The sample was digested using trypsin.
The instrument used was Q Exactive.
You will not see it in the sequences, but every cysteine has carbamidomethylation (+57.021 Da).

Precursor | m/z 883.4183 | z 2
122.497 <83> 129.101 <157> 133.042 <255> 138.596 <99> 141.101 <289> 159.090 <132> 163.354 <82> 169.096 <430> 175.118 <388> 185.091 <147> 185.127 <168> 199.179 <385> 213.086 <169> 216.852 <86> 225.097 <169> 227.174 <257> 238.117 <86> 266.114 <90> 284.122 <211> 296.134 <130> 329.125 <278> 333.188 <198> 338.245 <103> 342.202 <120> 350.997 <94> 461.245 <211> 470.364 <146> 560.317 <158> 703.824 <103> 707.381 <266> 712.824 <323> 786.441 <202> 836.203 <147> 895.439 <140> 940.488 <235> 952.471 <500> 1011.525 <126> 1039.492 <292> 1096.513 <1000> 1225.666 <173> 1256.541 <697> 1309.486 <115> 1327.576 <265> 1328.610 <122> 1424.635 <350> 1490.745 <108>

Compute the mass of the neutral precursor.
1764.822 Da, where the mass equals 2 times (m/z − 1.00728).

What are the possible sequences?
ILDPACGSGGMFVQSAR - 99%

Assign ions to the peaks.
  133.042 immonium C(cam)
  141.101 int(PA-28)
  169.096 int(PA)
  175.118 y1
  185.091 int(DP-28)
  199.179 a2
  213.086 int(DP)
  227.174 b2
  284.122 int(DPA)
  329.125 int(PAC)
  333.188 y3
  342.202 b3
  461.245 y4
  560.317 y5
  703.824 y14-18^2+
  707.381 y6
  712.824 y14^2+
  895.439 y8
  952.471 y9
  1039.492 y10
  1096.513 y11
  1256.541 y12
  1327.576 y13
  1424.635 y14

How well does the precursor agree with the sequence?
From the calculated m/z, 883.4216, an error of -3.8 ppm follows.

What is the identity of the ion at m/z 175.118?
At m/z 175.118 the ion is y1, which denotes the last residue (R), charge 1+.

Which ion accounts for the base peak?
Assignment for m/z 1096.513: y11, i.e. the last 11 residues (GSGGMFVQSAR), charge 1+.

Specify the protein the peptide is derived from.
site-specific DNA-methyltransferase (adenine-specific) (NITMOv2_1459, A0A0K2GA90), residues 203 to 219.